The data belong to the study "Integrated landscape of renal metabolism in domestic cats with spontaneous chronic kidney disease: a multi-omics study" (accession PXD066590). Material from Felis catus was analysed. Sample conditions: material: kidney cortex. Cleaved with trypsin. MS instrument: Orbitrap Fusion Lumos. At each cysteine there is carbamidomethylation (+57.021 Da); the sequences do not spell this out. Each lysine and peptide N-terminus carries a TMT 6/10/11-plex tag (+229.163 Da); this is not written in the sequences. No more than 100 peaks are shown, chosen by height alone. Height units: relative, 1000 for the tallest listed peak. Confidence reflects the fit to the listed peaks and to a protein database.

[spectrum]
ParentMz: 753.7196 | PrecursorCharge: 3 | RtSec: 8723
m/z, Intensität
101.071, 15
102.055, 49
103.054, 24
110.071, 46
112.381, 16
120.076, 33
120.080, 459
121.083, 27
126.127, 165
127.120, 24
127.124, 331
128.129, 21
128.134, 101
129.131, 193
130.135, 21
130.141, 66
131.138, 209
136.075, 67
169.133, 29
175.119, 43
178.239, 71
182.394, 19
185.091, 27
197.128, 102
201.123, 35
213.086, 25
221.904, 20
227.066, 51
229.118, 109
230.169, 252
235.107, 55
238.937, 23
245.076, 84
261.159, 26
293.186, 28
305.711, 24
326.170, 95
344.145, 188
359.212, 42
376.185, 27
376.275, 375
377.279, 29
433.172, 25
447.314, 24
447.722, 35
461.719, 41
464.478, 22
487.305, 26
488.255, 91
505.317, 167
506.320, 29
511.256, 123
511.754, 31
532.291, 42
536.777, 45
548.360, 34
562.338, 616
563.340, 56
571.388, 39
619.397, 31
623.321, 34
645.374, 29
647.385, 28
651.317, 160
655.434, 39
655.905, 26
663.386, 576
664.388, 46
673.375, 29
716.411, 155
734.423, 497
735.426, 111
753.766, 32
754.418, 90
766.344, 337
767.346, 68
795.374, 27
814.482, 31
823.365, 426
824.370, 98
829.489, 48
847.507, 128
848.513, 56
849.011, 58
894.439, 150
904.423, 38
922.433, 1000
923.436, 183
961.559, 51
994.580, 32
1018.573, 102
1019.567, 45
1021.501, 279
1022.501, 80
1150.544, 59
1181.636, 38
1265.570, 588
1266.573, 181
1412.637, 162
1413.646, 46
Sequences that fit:
  EEYN[Deamidated]GVVEDFLATGEK (99%)
Calculated mass: 2258.1360 Da
Mass error: +0.4 ppm
Explained intensity: 84%
Backbone bonds with an ion: 15 of 15
Protein match: Peptidase M1 leukotriene A4 hydrolase/aminopeptidase C-terminal domain-containing protein (RNPEP, A0ABI7YND1)
Protein positions: 261-276
Annotation:
102.055  imm E
120.080  imm F
121.083  imm F iso1
126.127  reporter
127.120  reporter
127.124  reporter
128.129  reporter
128.134  reporter
129.131  reporter
130.135  reporter
130.141  reporter
131.138  reporter
136.075  imm Y
201.123  VE-CO internal
227.066  ED-H2O internal
229.118  VE internal
230.169  cleaved tag
245.076  ED internal
261.159  FL internal
344.145  VED internal
359.212  b1
376.185  DFL internal
376.275  y1
377.279  y1 iso1
487.305  y2-H2O
488.255  b2
505.317  y2
506.320  y2 iso1
562.338  y3
563.340  y3 iso1
623.321  a3
645.374  y4-H2O
651.317  b3
663.386  y4
664.388  y4 iso1
716.411  y5-H2O
734.423  y5
735.426  y5 iso1
766.344  b4
767.346  b4 iso1
795.374  a5
823.365  b5
824.370  b5 iso1
829.489  y6-H2O
847.507  y6
848.513  y6 iso1
894.439  a6
904.423  b6-H2O
922.433  b6
923.436  b6 iso1
994.580  y7
1021.501  b7
1022.501  b7 iso1
1150.544  b8
1265.570  b9
1266.573  b9 iso1
1412.637  b10
1413.646  b10 iso1